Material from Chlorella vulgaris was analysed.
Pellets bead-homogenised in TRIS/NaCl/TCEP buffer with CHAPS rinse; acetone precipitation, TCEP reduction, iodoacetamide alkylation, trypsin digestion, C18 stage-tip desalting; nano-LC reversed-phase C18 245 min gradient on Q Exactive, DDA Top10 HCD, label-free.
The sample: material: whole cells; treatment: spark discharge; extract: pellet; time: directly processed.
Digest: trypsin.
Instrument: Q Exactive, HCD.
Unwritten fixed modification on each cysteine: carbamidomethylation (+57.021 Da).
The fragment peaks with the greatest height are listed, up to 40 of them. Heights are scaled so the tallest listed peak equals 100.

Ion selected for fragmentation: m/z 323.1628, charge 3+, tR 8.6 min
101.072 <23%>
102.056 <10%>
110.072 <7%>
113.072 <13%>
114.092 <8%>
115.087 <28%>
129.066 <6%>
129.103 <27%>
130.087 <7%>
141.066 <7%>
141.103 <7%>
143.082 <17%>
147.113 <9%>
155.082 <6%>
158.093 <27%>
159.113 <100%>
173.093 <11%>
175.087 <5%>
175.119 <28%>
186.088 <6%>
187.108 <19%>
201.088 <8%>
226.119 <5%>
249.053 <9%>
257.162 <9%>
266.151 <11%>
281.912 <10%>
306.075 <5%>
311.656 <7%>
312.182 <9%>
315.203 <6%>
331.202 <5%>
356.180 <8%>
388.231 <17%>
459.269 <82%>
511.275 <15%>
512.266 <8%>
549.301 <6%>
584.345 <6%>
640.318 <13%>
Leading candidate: unassigned
Precursor neutral mass: 966.467 Da